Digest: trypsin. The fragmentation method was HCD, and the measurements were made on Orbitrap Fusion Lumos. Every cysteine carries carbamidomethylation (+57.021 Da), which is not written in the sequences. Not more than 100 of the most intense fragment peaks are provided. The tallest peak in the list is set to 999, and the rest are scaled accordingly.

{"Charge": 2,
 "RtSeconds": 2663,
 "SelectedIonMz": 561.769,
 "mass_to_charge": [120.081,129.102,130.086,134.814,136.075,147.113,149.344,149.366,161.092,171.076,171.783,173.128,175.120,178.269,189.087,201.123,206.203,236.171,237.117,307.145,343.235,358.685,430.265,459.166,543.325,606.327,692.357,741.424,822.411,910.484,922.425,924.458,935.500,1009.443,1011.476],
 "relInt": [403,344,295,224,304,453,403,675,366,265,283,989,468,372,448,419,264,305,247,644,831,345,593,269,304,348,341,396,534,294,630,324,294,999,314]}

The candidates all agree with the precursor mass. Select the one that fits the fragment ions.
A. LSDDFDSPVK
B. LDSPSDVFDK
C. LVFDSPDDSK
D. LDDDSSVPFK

Choose A, LSDDFDSPVK.

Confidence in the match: 0.99
Assignments:
120.081 imm(F)
129.102 y1-H2O
130.086 y1-NH3
147.113 y1
173.128 a2
201.123 b2
343.235 y3
430.265 y4
692.357 y6
922.425 y8
1009.443 y9